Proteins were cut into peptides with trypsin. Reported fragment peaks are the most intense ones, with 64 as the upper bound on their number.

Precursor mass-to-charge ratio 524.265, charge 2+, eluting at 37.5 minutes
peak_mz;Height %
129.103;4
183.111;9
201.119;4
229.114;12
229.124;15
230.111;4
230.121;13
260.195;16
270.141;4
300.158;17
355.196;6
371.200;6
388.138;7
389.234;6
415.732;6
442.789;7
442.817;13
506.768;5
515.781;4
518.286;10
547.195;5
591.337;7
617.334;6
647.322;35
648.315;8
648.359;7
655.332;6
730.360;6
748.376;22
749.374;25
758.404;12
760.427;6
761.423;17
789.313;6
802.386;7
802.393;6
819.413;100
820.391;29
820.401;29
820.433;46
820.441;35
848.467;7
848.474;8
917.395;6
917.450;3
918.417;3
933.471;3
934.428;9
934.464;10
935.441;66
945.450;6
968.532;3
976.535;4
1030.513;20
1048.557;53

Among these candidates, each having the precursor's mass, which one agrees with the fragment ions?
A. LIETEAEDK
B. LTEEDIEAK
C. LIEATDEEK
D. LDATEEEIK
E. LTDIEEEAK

Answer: D
Counting the matched b and y ions gives 1 for A, 1 for B, 1 for C, 9 for D and 1 for E.

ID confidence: firm, 99%
Fragment assignments:
- 260.195: y2
- 389.234: y3
- 518.286: y4
- 647.322: y5
- 748.376: y6
- 819.413: y7
- 934.428: y8
- 229.114: b2
- 300.158: b3
- 129.103: y1-H2O
- 730.360: y6-H2O
- 802.386: y7-NH3
- 917.395: y8-NH3